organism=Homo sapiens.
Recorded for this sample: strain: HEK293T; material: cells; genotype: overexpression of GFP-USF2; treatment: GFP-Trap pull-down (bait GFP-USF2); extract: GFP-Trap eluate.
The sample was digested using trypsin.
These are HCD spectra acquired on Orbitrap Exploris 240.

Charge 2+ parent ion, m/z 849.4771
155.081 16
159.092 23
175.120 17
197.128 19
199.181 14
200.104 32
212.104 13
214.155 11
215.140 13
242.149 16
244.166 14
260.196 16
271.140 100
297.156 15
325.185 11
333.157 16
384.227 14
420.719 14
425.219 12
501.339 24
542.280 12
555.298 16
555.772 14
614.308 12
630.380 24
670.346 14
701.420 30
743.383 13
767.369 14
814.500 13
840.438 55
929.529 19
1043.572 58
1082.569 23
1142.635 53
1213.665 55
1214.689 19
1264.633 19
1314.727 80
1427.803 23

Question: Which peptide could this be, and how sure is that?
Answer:
1) AAQITAVNDIAEQLLK	99%

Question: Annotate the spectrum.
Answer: y(2) = 260.196, y(4) = 501.339, y(5) = 630.380, y(6) = 701.420, y(7) = 814.500, y(8) = 929.529, y(9) = 1043.572, y(10) = 1142.635, y(11) = 1213.665, y(12) = 1314.727, y(13) = 1427.803, b(3) = 271.140, b(4) = 384.227, IT-H2O internal = 197.128, AQ internal = 200.104, QI-CO internal = 214.155, IT internal = 215.140, QI internal = 242.149

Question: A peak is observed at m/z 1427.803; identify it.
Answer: Ion y(13) is the peak at m/z 1427.803: the last 13 residues (ITAVNDIAEQLLK), charge 1+.

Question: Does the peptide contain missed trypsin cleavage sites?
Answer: None present.

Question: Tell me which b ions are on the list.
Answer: b3 and b4.